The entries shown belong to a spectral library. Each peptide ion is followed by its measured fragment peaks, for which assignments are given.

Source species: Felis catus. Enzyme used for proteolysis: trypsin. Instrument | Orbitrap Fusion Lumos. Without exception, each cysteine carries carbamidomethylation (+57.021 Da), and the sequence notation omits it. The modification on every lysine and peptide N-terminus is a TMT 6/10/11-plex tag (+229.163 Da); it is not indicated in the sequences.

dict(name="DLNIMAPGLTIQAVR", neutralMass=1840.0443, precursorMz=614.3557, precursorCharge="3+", m_z=[1025.599, 964.520, 954.564, 953.464, 887.476, 857.511, 824.423, 816.442, 760.469, 746.470, 725.355, 689.432, 687.410, 685.402, 657.406, 633.387, 586.371, 578.289, 572.319, 560.392, 557.381, 543.330, 515.299, 501.283, 489.356, 473.284, 458.278, 447.310, 430.247, 424.216, 376.273, 331.215, 311.133, 240.096, 230.169, 178.237, 155.080, 136.075, 104.052, 102.054], abundance=[135, 172, 474, 151, 189, 232, 170, 253, 151, 155, 280, 257, 250, 629, 148, 308, 539, 116, 519, 472, 144, 235, 157, 999, 407, 142, 221, 203, 273, 466, 860, 161, 448, 116, 556, 131, 117, 121, 144, 131], ann=["y10", "", "y9", "", "b6", "y8", "", "b5", "", "", "", "", "y6", "b4", "a4", "", "y5", "", "b3", "", "", "", "", "", "", "y4", "b2", "", "", "", "", "", "", "", "cleaved tag", "", "", "", "imm M", ""])
Est. probability: 99%

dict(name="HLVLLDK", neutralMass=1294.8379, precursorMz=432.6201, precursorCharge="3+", m_z=[987.804, 987.688, 979.114, 744.437, 726.162, 717.470, 692.468, 632.343, 620.763, 618.698, 607.267, 604.387, 579.381, 551.350, 532.275, 523.358, 491.303, 480.313, 452.318, 414.292, 376.276, 368.396, 367.229, 357.250, 343.416, 339.235, 331.218, 301.207, 290.195, 288.203, 276.197, 276.180, 240.660, 230.170, 199.179, 184.118, 175.118, 136.075, 120.080, 110.071], abundance=[81, 94, 88, 110, 92, 209, 102, 81, 78, 82, 129, 631, 768, 186, 97, 97, 801, 999, 123, 533, 804, 78, 954, 235, 80, 131, 113, 128, 93, 436, 347, 119, 105, 570, 99, 78, 151, 218, 92, 364], ann=["", "", "", "", "", "y4", "b4", "", "", "", "", "y3", "b3", "", "", "", "y2", "b2", "a2", "", "y1", "", "b1", "", "", "a1", "", "", "b3^2", "", "", "", "b2^2", "cleaved tag", "", "b1^2", "", "", "", "imm H"])
Est. probability: 99%

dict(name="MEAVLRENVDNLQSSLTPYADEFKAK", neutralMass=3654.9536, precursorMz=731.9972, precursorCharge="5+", m_z=[1369.731, 958.499, 958.029, 949.486, 944.494, 940.479, 914.978, 914.516, 905.971, 871.459, 857.459, 814.458, 807.428, 793.432, 792.442, 763.934, 763.432, 750.886, 715.406, 693.865, 675.829, 660.357, 636.352, 633.876, 633.321, 622.355, 598.357, 586.818, 573.784, 561.289, 540.843, 509.959, 476.322, 473.328, 472.755, 447.312, 416.213, 376.275, 233.128, 230.169], abundance=[117, 119, 64, 145, 51, 59, 82, 67, 66, 164, 54, 213, 269, 101, 46, 999, 54, 782, 206, 313, 154, 48, 107, 247, 60, 46, 109, 80, 163, 46, 131, 49, 58, 68, 61, 55, 154, 68, 57, 118], ann=["", "", "y13^2", "b15-H2O^2", "", "", "b14^2", "y12^2", "b14-H2O^2", "b13^2", "", "y10^2", "b12^2", "", "", "y9^2", "", "b11^2", "y8^2", "b10^2", "", "b4", "b9^2", "y7^2", "", "", "y6^2", "b8^2", "", "b3", "y5^2", "", "y4^2", "", "", "y2", "internal-LQSS", "y1", "", "cleaved tag"])
Est. probability: 99%

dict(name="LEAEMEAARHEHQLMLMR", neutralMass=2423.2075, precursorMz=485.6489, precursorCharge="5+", m_z=[1349.973, 1088.177, 811.407, 791.430, 728.381, 727.378, 663.369, 607.273, 598.336, 585.286, 584.952, 550.288, 543.335, 541.273, 535.269, 525.321, 498.258, 489.358, 472.298, 464.746, 457.336, 433.737, 419.242, 414.292, 400.276, 386.261, 376.276, 368.361, 343.255, 329.266, 233.096, 230.170, 197.129, 184.700, 175.119, 136.075, 120.081, 110.071, 104.053, 102.055], abundance=[290, 223, 380, 373, 353, 232, 447, 243, 417, 418, 281, 409, 939, 213, 353, 231, 294, 251, 911, 256, 414, 223, 305, 363, 721, 281, 938, 231, 539, 240, 214, 999, 226, 207, 480, 265, 265, 567, 282, 568], ann=["", "", "y13^2", "y6", "", "", "y5", "", "", "y14^3+i", "y14^3", "y4", "b3", "y13^3", "", "b3-H2O", "y12^3", "", "b2", "y7^2", "", "", "y3", "", "", "", "", "", "b1", "", "", "cleaved tag", "", "", "y1", "", "", "imm H", "imm M", "imm E"])
Est. probability: 99%